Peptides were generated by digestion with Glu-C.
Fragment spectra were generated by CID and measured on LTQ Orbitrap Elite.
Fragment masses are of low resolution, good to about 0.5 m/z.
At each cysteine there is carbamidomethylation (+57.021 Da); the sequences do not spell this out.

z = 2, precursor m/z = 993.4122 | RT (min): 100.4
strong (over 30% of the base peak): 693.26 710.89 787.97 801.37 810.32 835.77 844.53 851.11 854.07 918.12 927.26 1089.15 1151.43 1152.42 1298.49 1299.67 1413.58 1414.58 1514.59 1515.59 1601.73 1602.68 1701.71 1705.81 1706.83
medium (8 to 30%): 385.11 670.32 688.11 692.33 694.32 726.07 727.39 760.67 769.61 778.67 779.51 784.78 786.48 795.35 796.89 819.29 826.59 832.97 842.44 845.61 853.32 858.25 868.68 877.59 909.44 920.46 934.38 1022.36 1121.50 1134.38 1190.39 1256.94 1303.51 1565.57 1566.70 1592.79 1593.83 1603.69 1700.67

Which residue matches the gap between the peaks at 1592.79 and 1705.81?
The spacing of 113.02 matches leucine or isoleucine (L/I), whose residue mass is 113.08.

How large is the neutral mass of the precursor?
Neutral mass: 1984.810 Da; formula: (m/z − 1.00728) × 2.

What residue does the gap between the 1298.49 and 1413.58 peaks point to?
The gap amounts to 115.09; the matching residue is aspartate (D) at residue mass 115.03.

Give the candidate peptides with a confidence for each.
1. DAVVSTDFCGDNHSSIFD [99%]

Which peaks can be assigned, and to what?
{"y7+": 819.29, "y8+": 934.38, "y10+": 1151.43, "y11+": 1298.49, "y12+": 1413.58, "y13+": 1514.59, "y14+": 1601.73, "y14++": 801.37, "y15+": 1700.67, "y15++": 851.11, "b4+": 385.11, "b7+": 688.11, "b15+": 1592.79, "b15++": 796.89, "b16+": 1705.81, "y10-NH3+": 1134.38, "b7-H2O+": 670.32, "y10+ M+1": 1152.42, "y11+ M+1": 1299.67, "y12+ M+1": 1414.58, "y13+ M+1": 1515.59, "b15+ M+1": 1593.83, "y14+ M+1": 1602.68, "b16+ M+1": 1706.83}

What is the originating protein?
Glyceraldehyde-3-phosphate dehydrogenase 1 (tdh1, P78958), residues 279 to 296.